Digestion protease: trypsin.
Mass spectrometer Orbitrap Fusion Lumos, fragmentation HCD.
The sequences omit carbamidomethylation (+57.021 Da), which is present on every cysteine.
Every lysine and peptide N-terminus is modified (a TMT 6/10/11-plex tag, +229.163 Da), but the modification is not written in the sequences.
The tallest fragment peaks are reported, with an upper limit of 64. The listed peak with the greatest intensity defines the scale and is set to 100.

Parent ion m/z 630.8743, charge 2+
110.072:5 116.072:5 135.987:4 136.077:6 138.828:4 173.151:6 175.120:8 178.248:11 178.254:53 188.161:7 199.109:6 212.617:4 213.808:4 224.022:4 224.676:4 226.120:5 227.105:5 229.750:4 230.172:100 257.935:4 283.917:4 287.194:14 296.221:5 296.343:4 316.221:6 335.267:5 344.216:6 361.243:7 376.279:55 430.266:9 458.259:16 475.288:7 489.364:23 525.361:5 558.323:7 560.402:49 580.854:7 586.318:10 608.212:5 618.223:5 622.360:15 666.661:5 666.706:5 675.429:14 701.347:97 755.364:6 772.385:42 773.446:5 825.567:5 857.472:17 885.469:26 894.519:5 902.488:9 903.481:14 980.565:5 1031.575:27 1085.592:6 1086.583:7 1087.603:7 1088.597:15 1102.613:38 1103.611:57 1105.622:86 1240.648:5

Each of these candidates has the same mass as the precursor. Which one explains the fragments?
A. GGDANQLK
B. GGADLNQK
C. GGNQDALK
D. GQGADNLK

C; GGNQDALK. Matched b and y ions by option: 6 for A, 4 for B, 11 for C and 5 for D.

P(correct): 0.99
Annotated peaks: intact tag = 230.17; b1 = 287.19; a2 = 316.22; b2 = 344.22; y1 = 376.28; a3 = 430.27; b3 = 458.26; y2 = 489.36; a4 = 558.32; y3 = 560.40; b4 = 586.32; precursor-NH3^2 = 622.36; y4 = 675.43; b5 = 701.35; b6-NH3 = 755.36; b6 = 772.39; a7 = 857.47; b7 = 885.47